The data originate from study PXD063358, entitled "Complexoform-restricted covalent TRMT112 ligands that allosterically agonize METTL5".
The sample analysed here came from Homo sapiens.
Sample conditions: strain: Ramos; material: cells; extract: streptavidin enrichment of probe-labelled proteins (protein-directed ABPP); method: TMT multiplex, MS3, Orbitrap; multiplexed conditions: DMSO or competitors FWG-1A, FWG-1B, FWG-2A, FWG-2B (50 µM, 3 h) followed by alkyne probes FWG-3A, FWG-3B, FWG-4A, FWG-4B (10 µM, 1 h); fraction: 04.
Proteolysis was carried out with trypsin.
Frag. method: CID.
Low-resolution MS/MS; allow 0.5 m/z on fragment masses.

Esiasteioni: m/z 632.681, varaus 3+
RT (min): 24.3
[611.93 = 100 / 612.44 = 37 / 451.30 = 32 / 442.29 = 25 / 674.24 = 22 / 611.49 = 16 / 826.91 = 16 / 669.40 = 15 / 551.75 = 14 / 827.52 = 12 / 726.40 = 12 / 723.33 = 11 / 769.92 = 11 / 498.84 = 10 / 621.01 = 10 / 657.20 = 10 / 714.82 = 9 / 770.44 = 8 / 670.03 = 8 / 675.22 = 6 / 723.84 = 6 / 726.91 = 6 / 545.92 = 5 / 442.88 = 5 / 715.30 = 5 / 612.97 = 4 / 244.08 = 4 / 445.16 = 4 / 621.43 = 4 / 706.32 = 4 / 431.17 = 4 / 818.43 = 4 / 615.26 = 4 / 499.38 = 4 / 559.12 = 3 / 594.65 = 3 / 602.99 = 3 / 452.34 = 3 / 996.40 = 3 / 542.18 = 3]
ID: NENSNDPELK(+304.21)K(+304.21) - 99%
Modified residues: a TMTpro tag on K10 and a TMTpro tag on K11; Formula: C68[13C]14H136N18[15N]4O28; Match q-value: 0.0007; From protein: DnaJ homolog subfamily C member 10 (DNAJC10, Q8IXB1); Organism: Homo sapiens
Fragment annotation:
451.30	y1+
611.93	y5++
669.40	y6++
726.40	y7++
769.92	y8++
826.91	y9++
551.75	y9+++
244.08	b2+
445.16	b4+
559.12	b5+
674.24	b6+
723.33	b10++
602.99	y5-H2O++
542.18	b5-NH3+
657.20	b6-NH3+
996.40	b9-NH3+
714.82	b10-NH3++ or b10-H2O++
452.34	y1+ M+1
675.22	b6+ M+1